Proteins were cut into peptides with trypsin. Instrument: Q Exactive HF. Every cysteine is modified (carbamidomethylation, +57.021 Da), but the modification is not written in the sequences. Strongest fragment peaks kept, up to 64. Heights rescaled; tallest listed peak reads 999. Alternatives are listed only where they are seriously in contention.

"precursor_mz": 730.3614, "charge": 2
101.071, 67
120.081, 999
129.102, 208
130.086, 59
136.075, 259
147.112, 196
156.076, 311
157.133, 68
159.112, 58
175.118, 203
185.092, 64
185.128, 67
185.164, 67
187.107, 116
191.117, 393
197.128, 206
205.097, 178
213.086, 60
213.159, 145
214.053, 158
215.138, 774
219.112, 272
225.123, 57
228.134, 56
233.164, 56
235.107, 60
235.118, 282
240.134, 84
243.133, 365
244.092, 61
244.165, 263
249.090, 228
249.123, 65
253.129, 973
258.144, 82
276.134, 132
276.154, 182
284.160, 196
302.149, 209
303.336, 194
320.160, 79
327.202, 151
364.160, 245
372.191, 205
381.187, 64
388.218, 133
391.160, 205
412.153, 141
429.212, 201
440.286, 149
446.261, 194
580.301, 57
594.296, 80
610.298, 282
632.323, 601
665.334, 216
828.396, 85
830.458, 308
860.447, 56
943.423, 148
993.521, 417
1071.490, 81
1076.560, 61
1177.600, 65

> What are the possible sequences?
AFTM[Oxidation]YVVGEGIEK
Assignment confidence: very strong, 99%
Other candidates: none

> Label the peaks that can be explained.
y(1) (147.11) | y(2) (276.15) | y(4) (446.26) | y(6) (632.32) | y(8) (830.46) | y(9) (993.52) | b(2) (219.11) | b(3) (320.16) | b(7) (828.40) | y(1)-H2O (129.10) | y(1)-NH3 (130.09) | y(2)-H2O (258.14) | y(10)-CH4SO (1076.56) | y(11)-CH4SO (1177.60) | b(3)-H2O (302.15) | a(2) (191.12) | internal-GEG (244.09) | internal-TM[Oxidation]Y (412.15) | immonium F (120.08) | immonium Y (136.08)

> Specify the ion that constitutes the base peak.
m/z 120.081, ion immonium F, the immonium ion of phenylalanine.